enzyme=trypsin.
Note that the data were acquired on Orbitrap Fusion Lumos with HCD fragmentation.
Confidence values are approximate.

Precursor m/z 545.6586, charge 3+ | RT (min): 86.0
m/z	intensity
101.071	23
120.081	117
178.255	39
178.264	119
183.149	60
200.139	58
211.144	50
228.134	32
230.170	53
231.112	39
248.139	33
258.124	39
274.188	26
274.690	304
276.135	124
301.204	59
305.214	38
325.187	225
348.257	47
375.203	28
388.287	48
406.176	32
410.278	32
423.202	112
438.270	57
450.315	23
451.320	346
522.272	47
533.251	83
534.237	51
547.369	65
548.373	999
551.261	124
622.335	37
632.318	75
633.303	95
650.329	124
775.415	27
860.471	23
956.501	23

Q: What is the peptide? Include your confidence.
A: QFFQVPLNIPK[TMTpro]
Reliability: 0.99

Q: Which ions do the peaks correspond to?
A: 101.071 (a1), 120.081 (immonium F), 183.149 (int PL-CO), 200.139 (int QV-CO), 211.144 (int PL), 228.134 (int QV), 248.139 (a2), 258.124 (b2-H2O), 274.690 (y2^2), 276.135 (b2), 305.214 (whole tag), 325.187 (int QVP), 375.203 (int FQV), 406.176 (b3-NH3), 423.202 (b3), 438.270 (int QVPL), 451.320 (y1), 522.272 (int FFQV), 533.251 (b4-H2O), 534.237 (b4-NH3), 548.373 (y2), 551.261 (b4), 622.335 (a5), 632.318 (b5-H2O), 633.303 (b5-NH3), 650.329 (b5), 860.471 (b7), 956.501 (b8-H2O)

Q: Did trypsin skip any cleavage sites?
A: No site was missed.